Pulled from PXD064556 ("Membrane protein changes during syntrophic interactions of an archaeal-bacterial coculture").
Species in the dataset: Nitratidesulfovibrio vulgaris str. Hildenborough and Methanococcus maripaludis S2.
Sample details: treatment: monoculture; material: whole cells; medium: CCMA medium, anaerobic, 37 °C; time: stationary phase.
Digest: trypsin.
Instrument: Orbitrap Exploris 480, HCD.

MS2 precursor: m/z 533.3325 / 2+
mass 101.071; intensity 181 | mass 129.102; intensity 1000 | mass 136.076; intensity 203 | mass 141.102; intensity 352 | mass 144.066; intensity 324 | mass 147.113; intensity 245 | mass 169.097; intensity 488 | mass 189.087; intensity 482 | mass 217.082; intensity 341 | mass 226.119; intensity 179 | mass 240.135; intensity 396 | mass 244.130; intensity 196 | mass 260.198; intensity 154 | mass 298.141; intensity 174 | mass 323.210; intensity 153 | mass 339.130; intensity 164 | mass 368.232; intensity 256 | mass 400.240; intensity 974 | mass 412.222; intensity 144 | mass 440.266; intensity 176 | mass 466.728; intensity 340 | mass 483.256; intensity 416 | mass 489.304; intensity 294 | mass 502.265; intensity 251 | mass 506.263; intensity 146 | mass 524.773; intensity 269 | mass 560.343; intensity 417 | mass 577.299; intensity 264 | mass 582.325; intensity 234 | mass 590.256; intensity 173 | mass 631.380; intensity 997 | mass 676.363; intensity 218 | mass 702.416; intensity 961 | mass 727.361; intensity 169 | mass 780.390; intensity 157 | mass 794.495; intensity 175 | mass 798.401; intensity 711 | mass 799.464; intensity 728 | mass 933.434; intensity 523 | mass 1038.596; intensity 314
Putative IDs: {"SAIVRVPAPR": "60%"}
Neutral mass: 1064.650 Da
Ions assigned:
440.266  y4
794.495  b8